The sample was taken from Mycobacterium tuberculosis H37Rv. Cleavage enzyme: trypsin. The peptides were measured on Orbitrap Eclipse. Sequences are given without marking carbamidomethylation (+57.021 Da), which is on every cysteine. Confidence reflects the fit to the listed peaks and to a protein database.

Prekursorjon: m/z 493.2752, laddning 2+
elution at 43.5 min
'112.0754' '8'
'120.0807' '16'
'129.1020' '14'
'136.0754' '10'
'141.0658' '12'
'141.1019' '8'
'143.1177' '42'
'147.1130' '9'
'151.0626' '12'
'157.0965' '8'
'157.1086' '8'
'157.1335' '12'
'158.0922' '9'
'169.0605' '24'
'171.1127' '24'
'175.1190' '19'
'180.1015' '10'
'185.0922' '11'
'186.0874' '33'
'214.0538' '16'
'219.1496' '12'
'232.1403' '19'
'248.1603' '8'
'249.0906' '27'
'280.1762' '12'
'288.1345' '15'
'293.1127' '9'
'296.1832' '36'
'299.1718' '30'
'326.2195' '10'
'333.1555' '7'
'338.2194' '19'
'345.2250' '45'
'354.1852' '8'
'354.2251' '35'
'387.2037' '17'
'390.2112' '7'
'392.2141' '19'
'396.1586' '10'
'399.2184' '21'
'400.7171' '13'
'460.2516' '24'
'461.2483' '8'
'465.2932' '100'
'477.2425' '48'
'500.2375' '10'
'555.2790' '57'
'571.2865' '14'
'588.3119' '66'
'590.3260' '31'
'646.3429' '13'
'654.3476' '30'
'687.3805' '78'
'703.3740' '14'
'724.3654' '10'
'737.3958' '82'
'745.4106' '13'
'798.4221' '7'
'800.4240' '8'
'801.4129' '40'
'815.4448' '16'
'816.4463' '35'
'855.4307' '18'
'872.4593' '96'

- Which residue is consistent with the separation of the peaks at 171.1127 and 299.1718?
  A difference of 128.0591 is observed; it matches glutamine (Q), residue mass 128.0586.

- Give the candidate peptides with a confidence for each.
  {"IGQVQDIGR": 0.99}

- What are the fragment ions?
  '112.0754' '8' ?
'120.0807' '16' ?
'129.1020' '14' ?
'136.0754' '10' ?
'141.0658' '12' ?
'141.1019' '8' ?
'143.1177' '42' a2
'147.1130' '9' ?
'151.0626' '12' ?
'157.0965' '8' ?
'157.1086' '8' y1-18
'157.1335' '12' ?
'158.0922' '9' y1-17
'169.0605' '24' ?
'171.1127' '24' b2
'175.1190' '19' y1
'180.1015' '10' ?
'185.0922' '11' ?
'186.0874' '33' int(GQ)
'214.0538' '16' ?
'219.1496' '12' ?
'232.1403' '19' y2
'248.1603' '8' ?
'249.0906' '27' ?
'280.1762' '12' ?
'288.1345' '15' ?
'293.1127' '9' ?
'296.1832' '36' ?
'299.1718' '30' b3
'326.2195' '10' ?
'333.1555' '7' ?
'338.2194' '19' ?
'345.2250' '45' y3
'354.1852' '8' ?
'354.2251' '35' ?
'387.2037' '17' ?
'390.2112' '7' ?
'392.2141' '19' ?
'396.1586' '10' ?
'399.2184' '21' y7-18^2+
'400.7171' '13' ?
'460.2516' '24' y4
'461.2483' '8' ?
'465.2932' '100' ?
'477.2425' '48' ?
'500.2375' '10' ?
'555.2790' '57' ?
'571.2865' '14' y5-17
'588.3119' '66' y5
'590.3260' '31' ?
'646.3429' '13' ?
'654.3476' '30' ?
'687.3805' '78' y6
'703.3740' '14' ?
'724.3654' '10' ?
'737.3958' '82' ?
'745.4106' '13' ?
'798.4221' '7' ?
'800.4240' '8' ?
'801.4129' '40' ?
'815.4448' '16' y7
'816.4463' '35' ?
'855.4307' '18' y8-17
'872.4593' '96' y8
Looks chimeric with: TM[Oxidation]FISGASR (2+, m/z 493.24): 249.09 [b2], 390.21 [y4], 396.16 [b3], 477.24 [y5], 590.33 [y6], 737.40 [y7]